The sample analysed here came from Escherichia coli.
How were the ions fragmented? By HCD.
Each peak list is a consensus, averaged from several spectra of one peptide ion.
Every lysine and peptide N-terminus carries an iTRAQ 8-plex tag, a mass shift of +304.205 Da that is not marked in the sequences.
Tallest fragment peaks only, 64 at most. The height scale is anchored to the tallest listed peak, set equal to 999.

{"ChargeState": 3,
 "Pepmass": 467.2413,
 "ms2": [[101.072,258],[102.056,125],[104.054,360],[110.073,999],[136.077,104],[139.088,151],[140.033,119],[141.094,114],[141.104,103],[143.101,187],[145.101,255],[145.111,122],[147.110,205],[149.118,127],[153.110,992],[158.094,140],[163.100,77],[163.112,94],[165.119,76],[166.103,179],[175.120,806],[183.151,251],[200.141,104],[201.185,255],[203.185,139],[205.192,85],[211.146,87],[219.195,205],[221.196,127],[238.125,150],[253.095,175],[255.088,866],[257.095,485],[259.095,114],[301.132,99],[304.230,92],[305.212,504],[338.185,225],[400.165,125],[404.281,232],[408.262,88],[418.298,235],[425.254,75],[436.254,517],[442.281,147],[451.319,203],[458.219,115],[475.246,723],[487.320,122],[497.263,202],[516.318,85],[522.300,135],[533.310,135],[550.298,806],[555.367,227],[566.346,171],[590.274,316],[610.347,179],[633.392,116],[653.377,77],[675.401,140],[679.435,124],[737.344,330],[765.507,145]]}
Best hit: MNIFDHYR 0.99
Modifications: only the fixed ones | Monoisotopic mass: 1398.7021 Da | Intensity explained: 42% | Cleavages seen: 7 of 7 | From protein: Serine/threonine kinase YeaG (yeaG, P0ACY3) | Residues: 1-8 | Organism: Escherichia coli | Order taken from the database: none
Marked peaks:
y1 175.120
y2 338.185
y3 475.246
y3++ 238.125
y4 590.274
y5 737.344
b1 436.254
b2 550.298
y1-NH3 158.094
y3-NH3 458.219
a1 408.262
a2 522.300
int. FDH 400.165
imm. M 104.054
imm. H 110.073
imm. Y 136.077
whole tag 305.212